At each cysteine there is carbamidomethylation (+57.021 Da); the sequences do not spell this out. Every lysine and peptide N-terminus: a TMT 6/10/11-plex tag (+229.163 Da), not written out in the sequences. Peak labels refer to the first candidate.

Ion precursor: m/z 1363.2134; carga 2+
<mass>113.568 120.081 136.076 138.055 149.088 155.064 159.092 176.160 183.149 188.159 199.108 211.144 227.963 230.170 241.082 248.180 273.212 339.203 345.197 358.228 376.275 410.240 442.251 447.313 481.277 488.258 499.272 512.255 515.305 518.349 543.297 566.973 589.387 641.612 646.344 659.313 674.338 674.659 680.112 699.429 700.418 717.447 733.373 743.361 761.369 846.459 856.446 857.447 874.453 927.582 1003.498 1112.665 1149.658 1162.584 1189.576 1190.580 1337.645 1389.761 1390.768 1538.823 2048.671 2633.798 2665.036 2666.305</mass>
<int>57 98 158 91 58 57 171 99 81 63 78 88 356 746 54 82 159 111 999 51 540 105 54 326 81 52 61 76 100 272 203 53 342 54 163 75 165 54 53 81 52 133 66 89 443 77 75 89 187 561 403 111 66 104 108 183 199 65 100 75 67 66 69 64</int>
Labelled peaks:
- F immonium, 120.08
- Y immonium, 136.08
- W immonium, 159.09
- int(PL-CO), 183.15
- int(PT), 199.11
- int(PL), 211.14
- intact tag, 230.17
- int(QPL), 339.20
- b1, 345.20
- y1, 376.28
- int(PLQA), 410.24
- b2, 442.25
- y2, 447.31
- int(PLQAA), 481.28
- a3, 515.31
- y3, 518.35
- b3, 543.30
- y4, 589.39
- a4, 646.34
- b4, 674.34
- y5-NH3, 700.42
- y5, 717.45
- a5, 733.37
- b5-H2O, 743.36
- b5, 761.37
- a6, 846.46
- b6-H2O, 856.45
- b6, 874.45
- y7, 927.58
- b7, 1003.50
- y9, 1112.67
- b8, 1189.58
- y11, 1389.76
- y11 isotope, 1390.77
ID: DPTMSIEWFYNGQPLQAAAK (99%)
Modified residues: only the fixed ones
Intensity explained: 73%
Backbone bonds with an ion: 16 of 19
Protein match: Titin (sls, Q9I7U4)
Species: Drosophila melanogaster
Neutral mass: 2724.412 Da
Stretches of unproven order: Y10-N11, G12-Q13, P14-L15

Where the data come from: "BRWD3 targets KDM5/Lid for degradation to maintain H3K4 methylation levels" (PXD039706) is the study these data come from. Organism: Drosophila melanogaster. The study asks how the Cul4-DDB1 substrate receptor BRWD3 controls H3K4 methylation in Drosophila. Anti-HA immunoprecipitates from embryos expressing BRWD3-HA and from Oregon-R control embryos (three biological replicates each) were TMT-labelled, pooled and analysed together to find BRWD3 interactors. The sample: material: embryos; time: 18-24 h after egg laying; extract: anti-HA immunoprecipitation; mixed conditions: BRWD3-HA IP and Oregon-R control IP, 3 replicates each. For digestion, trypsin was used. Instrument: Orbitrap Fusion; fragmentation: HCD.